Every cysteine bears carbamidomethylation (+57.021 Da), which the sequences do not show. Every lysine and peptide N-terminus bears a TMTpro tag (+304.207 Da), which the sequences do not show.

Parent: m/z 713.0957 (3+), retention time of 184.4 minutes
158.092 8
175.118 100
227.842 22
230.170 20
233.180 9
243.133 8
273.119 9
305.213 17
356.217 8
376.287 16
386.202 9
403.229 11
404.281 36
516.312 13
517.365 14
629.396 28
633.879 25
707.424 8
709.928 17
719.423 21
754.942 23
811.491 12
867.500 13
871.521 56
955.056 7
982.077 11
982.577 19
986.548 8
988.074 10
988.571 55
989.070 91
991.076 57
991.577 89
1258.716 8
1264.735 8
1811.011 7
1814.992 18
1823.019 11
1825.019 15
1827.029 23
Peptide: VISDKDLELLLDR (99%)
Mods: only the fixed ones; Chemical formula: C83[13C]14H167N19[15N]4O29; Calculated mass: 2136.2651 Da; Precursor mass error: +0.1 ppm; Matched intensity: 52%; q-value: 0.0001; From protein: Lymphoid-specific helicase (HELLS, Q9NRZ9); Position in protein: 791-803; Neutral mass: 2136.265 Da; Order taken from the database: S3-D4, L7-E8, L11-D12
Assignments: y1+ = 175.118; y3+ = 403.229; y4+ = 516.312; y5+ = 629.396; y7+ = 871.521; y8+ = 986.548; y9++ = 709.928; y12++ = 867.500; b1+ = 404.281; b2+ = 517.365; b4+ = 719.423; b6++ = 633.879; b8++ = 754.942; b9++ = 811.491; b12++ = 982.077; y1-NH3+ = 158.092; y2-NH3+ = 273.119; y3-NH3+ = 386.202; a1+ = 376.287; precursor-NH3+++ = 707.424; int(LE) = 243.133; int(LEL) = 356.217; cleaved tag = 305.213; b12++ isotope = 982.577

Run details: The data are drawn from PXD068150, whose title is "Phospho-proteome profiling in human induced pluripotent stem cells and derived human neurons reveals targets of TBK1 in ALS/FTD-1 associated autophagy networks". Sample from Homo sapiens. Sample conditions: method: TMTpro 18-plex, Orbitrap HCD MS2. Enzyme: trypsin. Peptides were fragmented with HCD.